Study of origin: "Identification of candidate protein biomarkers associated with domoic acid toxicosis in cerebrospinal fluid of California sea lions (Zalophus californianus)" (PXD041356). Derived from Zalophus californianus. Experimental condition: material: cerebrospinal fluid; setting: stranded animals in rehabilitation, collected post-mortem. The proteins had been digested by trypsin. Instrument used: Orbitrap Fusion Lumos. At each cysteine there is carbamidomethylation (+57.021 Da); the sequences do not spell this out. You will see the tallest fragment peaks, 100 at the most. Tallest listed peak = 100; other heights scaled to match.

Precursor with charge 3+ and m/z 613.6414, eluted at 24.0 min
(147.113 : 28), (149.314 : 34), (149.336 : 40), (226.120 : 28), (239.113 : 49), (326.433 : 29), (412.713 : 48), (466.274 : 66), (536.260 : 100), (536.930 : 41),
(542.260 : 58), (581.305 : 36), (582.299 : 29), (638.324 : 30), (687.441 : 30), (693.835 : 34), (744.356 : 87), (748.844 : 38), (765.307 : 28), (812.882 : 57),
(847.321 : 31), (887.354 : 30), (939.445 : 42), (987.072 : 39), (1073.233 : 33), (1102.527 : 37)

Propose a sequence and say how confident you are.
ITHTGQVYDDKDYRK (0.99)

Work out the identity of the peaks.
147.113: y1+
466.274: y3+
581.305: y4+
412.713: y6++
939.445: y7+
1102.527: y8+
693.835: y11++
744.356: y12++
812.882: y13++
542.260: y13+++
638.324: b6+
239.113: int(TH)